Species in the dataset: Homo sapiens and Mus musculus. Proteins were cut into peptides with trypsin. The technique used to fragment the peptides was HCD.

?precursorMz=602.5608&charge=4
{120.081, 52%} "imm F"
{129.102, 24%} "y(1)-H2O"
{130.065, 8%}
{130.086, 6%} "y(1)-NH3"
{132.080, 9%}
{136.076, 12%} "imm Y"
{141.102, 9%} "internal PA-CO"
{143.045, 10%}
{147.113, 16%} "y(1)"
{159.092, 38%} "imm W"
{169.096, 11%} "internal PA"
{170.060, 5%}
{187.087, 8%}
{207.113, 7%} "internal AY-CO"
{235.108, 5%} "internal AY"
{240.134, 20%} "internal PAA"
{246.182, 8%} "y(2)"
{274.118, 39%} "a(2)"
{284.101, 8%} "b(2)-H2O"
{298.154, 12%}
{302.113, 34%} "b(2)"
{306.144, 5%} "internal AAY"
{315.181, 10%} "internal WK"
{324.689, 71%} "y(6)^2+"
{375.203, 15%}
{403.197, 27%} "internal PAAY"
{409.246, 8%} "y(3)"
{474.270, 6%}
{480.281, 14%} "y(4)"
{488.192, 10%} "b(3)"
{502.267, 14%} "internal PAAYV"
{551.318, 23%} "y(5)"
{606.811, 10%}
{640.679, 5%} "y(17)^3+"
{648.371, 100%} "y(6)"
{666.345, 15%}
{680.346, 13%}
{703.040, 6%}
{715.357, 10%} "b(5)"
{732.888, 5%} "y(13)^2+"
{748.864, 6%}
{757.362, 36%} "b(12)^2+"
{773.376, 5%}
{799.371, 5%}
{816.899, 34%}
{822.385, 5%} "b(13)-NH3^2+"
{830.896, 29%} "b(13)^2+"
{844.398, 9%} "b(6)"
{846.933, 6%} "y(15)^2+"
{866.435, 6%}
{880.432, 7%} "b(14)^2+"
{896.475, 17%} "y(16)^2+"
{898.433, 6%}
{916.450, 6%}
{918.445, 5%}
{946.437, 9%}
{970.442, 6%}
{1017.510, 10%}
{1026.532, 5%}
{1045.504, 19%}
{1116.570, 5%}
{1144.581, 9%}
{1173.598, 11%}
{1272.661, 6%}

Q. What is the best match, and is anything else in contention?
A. {"DWWKVEVNDRQGFVPAAYVK": "99%"}